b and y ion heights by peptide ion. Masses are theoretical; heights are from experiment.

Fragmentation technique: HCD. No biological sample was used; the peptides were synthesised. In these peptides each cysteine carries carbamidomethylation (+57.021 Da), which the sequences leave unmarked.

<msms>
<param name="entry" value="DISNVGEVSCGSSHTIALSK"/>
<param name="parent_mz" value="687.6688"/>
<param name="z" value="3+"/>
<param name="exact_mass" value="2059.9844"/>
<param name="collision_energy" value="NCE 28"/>
<Mz>147.11 229.12 234.14 316.15 347.23 418.27 430.19 472.26 529.26 580.79 624.31 673.84 738.36 766.87 816.41 873.43 916.94 943.52 1000.54 1160.57 1247.60</Mz>
<I>210 230 90 40 60 90 80 60 110 70 200 190 90 1000 200 100 470 60 130 50 70</I>
<ion>"y1" "b2" "y2" "b3" "y3" "y4" "b4" "y9(2+)" "b5" "y11(2+)" "y12(2+)" "y13(2+)" "y14(2+)" "y15(2+)" "y16(2+)" "y17(2+)" "y18(2+)" "y9" "y10" "y11" "y12"</ion>
</msms>

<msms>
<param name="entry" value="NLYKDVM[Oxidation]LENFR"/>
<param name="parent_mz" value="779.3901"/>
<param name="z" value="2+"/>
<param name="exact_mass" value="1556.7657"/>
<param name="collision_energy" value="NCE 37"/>
<Mz>175.12 228.13 322.19 391.20 436.23 565.27 584.29 634.32 665.83 678.36 733.39 825.39 924.46 1039.49 1167.58 1330.65</Mz>
<I>280 1000 140 400 440 280 240 180 80 420 40 220 220 520 200 140</I>
<ion>"y1" "b2" "y2" "b3" "y3" "y4" "y9(2+)" "b5" "y10(2+)" "y5" "b6" "y6" "y7" "y8" "y9" "y10"</ion>
</msms>

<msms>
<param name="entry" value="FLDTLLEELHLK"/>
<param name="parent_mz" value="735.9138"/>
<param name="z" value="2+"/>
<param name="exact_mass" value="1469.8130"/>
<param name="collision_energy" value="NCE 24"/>
<Mz>147.11 260.20 261.16 376.19 397.26 477.23 510.34 548.32 590.32 605.84 639.38 662.38 703.40 768.43 832.45 881.51 961.49 994.59 1074.57 1095.64 1210.67 1323.75 1324.71</Mz>
<I>150 200 500 340 230 330 150 80 350 400 250 140 160 610 50 1000 70 280 50 240 610 10 110</I>
<ion>"y1" "y2" "b2" "b3" "y3" "b4" "y4" "y9(2+)" "b5" "y10(2+)" "y5" "y11(2+)" "b6" "y6" "b7" "y7" "b8" "y8" "b9" "y9" "y10" "y11" "b11"</ion>
</msms>

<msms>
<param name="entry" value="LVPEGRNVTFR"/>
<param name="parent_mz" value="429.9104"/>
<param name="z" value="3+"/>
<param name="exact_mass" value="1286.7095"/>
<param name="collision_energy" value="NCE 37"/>
<Mz>175.12 213.16 322.19 396.73 423.24 425.24 489.76 522.30 538.29 587.82 636.35</Mz>
<I>550 130 110 30 220 850 1000 110 970 30 230</I>
<ion>"y1" "b2" "y2" "y6(2+)" "y3" "y7(2+)" "y8(2+)" "y4" "y9(2+)" "y10(2+)" "y5"</ion>
</msms>

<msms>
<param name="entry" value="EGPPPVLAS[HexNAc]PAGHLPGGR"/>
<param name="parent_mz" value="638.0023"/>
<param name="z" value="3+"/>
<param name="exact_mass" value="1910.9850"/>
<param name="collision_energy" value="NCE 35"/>
<Mz>175.12 187.07 284.12 318.68 347.19 381.18 386.21 431.24 499.30 636.36 693.38 763.90 861.47</Mz>
<I>170 160 150 30 60 40 1000 320 270 120 260 40 870</I>
<ion>"y1" "b2" "b3" "y6(2+)" "y7(2+)" "b4" "y4" "y9(2+)" "y5" "y6" "y7" "b14(2+)" "y9"</ion>
</msms>

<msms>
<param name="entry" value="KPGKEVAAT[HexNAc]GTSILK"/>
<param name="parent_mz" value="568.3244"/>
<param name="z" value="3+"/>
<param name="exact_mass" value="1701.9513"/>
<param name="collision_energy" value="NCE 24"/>
<Mz>147.11 226.15 260.20 283.18 391.23 411.27 618.38 639.38 781.46 787.94 922.51</Mz>
<I>363 989 879 176 571 341 956 187 209 1000 209</I>
<ion>"y1" "b2" "y2" "b3" "b8(2+)" "b4" "y6" "b6" "b8" "y14(2+)" "y7"</ion>
</msms>

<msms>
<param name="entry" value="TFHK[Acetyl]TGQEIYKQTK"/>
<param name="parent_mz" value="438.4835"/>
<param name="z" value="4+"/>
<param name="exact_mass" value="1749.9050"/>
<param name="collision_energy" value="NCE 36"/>
<Mz>147.11 248.16 334.19 376.22 501.60 504.31 519.28 547.80 556.29 657.34 667.38 683.37 780.46 842.42 909.50 1195.63</Mz>
<I>420 190 200 430 190 560 40 130 190 50 1000 100 250 50 180 30</I>
<ion>"y1" "y2" "y5(2+)" "y3" "y12(3+)" "y4" "y8(2+)" "y9(2+)" "b4" "b5" "y5" "y11(2+)" "y6" "b7" "y7" "y10"</ion>
</msms>

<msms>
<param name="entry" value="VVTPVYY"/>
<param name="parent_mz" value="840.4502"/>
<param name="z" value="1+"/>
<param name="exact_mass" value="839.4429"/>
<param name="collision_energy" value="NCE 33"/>
<Mz>182.08 199.14 300.19 345.14 397.24 444.21 496.31 541.27 642.31 659.38</Mz>
<I>60 270 200 1000 90 50 70 540 150 40</I>
<ion>"y1" "b2" "b3" "y2" "b4" "y3" "b5" "y4" "y5" "b6"</ion>
</msms>

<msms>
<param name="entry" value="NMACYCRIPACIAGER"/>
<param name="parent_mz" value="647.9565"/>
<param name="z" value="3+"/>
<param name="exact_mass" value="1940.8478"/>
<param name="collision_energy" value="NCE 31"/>
<Mz>175.12 246.09 317.13 361.18 432.22 437.22 478.68 545.30 571.81 640.22 651.82 705.33 733.36 776.37 813.37 848.89 873.42 914.41 956.35 986.51</Mz>
<I>60 220 110 20 90 40 20 50 50 10 140 70 240 50 550 1000 240 50 20 30</I>
<ion>"y1" "b2" "b3" "y3" "y4" "y8(2+)" "b7(2+)" "y5" "y10(2+)" "b5" "y11(2+)" "y6" "y12(2+)" "y7" "y13(2+)" "y14(2+)" "y8" "y15(2+)" "b7" "y9"</ion>
</msms>

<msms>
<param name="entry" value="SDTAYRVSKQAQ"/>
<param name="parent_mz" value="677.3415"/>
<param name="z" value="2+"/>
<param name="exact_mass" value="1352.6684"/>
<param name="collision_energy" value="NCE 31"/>
<Mz>147.08 203.07 218.11 304.11 346.17 474.27 561.30 568.79 576.31 604.31 633.83 694.32 793.38 816.47 880.42 979.53 1008.51 1050.57 1136.57 1207.61</Mz>
<I>690 200 830 280 150 130 190 910 1000 920 100 190 280 180 340 130 950 150 490 250</I>
<ion>"y1" "b2" "y2" "b3" "y3" "y4" "y5" "b10(2+)" "y10(2+)" "b11(2+)" "y11(2+)" "b6" "b7" "y7" "b8" "y8" "b9" "y9" "b10" "b11"</ion>
</msms>

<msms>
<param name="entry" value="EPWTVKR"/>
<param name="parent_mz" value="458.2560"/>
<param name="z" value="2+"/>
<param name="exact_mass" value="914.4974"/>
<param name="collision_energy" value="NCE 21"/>
<Mz>175.12 227.10 252.17 303.21 345.21 393.73 402.28 413.18 503.33 689.41 741.39</Mz>
<I>350 80 30 410 910 1000 320 70 550 510 50</I>
<ion>"y1" "b2" "y4(2+)" "y2" "y5(2+)" "y6(2+)" "y3" "b3" "y4" "y5" "b6"</ion>
</msms>

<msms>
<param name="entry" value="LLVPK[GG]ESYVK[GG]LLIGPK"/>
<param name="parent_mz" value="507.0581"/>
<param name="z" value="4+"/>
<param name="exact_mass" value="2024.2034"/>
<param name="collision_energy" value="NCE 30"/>
<Mz>147.11 207.64 227.18 244.17 301.19 326.24 414.27 441.79 491.33 527.36 567.33 572.86 594.69 600.35 616.37 640.44 680.90 693.39 749.94 794.48 801.96 850.49 882.58 981.65 1360.78</Mz>
<I>40 20 1000 130 510 120 440 200 150 350 230 50 10 110 40 430 20 30 10 60 40 300 190 40 10</I>
<ion>"y1" "y4(2+)" "b2" "y2" "y3" "b3" "y4" "y7(2+)" "y8(2+)" "y5" "y13(3+)" "y9(2+)" "b14(3+)" "y14(3+)" "y10(2+)" "y6" "y11(2+)" "b10(2+)" "b11(2+)" "b6" "y12(2+)" "y13(2+)" "y7" "y8" "y11"</ion>
</msms>

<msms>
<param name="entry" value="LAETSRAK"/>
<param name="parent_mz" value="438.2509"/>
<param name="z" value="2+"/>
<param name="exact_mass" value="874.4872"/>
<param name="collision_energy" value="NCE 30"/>
<Mz>147.11 185.13 281.67 314.17 346.19 381.71 461.28 562.33 658.35 691.37 762.41</Mz>
<I>170 470 30 40 150 360 150 520 20 1000 690</I>
<ion>"y1" "b2" "y5(2+)" "b3" "y6(2+)" "y7(2+)" "y4" "y5" "b6" "y6" "y7"</ion>
</msms>

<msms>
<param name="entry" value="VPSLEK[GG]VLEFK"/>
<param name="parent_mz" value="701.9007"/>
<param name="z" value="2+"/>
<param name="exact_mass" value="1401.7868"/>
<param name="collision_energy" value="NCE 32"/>
<Mz>147.11 197.13 284.16 294.18 397.24 423.22 503.78 526.29 536.31 560.32 603.84 635.38 652.37 768.43 867.49 877.51 980.58 1006.56 1109.62 1119.64 1206.67 1256.69 1303.73</Mz>
<I>70 80 50 240 20 70 10 30 110 40 20 80 1000 80 30 110 30 160 50 120 290 10 70</I>
<ion>"y1" "b2" "b3" "y2" "b4" "y3" "y7(2+)" "b5" "y4" "y8(2+)" "y9(2+)" "y5" "y10(2+)" "b6" "b7" "y6" "b8" "y7" "b9" "y8" "y9" "b10" "y10"</ion>
</msms>